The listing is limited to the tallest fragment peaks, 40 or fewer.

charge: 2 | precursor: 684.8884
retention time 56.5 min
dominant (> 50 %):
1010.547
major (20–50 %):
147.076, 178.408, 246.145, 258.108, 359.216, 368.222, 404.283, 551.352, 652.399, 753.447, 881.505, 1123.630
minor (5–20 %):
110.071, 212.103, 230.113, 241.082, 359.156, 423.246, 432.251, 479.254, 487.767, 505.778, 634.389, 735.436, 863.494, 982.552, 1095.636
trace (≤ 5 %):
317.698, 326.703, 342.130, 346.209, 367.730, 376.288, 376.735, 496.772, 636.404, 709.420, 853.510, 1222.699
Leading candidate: (tmtpro)-VFTTQELVQ
Confidence in the match: 99%
Other contenders: none close
Mods: a TMTpro tag on the N-terminus
Monoisotopic mass: 1367.7621 Da
Mass error: +0.1 ppm
Matched intensity: 70%
Backbone bonds with an ion: 8 of 8
Protein match: Activator of 90 kDa heat shock protein ATPase homolog 1 (AHSA1, O95433)
Position in protein: 225-233
Protein's organism: Homo sapiens
Measured neutral mass: 1367.762 Da
Order not shown by the fragments: none
Ion assignments: b6 (1010.547); b3 (652.399); y1 (147.076); b4 (753.447); b5 (881.505); b2 (551.352); b1 (404.283); b7 (1123.630); y2 (246.145); internal-QE (258.108); b4-H2O (735.436); internal-TQ (230.113); a6 (982.552); b3-H2O (634.389); b5-H2O (863.494); internal-TQE (359.156); a7 (1095.636); internal-TQ-H2O (212.103); a1 (376.288); a5 (853.510); b8 (1222.699)

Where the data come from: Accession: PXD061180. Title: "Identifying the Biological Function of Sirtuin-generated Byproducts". The sample was obtained from Homo sapiens. Sample details: strain: HCT116; material: cell lysate; extract: soluble fraction after 48-58 °C heat gradient; multiplexed treatments: water control, O-acetyl-ADP-ribose, ADP-ribose, nicotinamide, NAD, AMP (1 mM each). Digestion protease: trypsin. Acquisition: HCD on Orbitrap Fusion Lumos.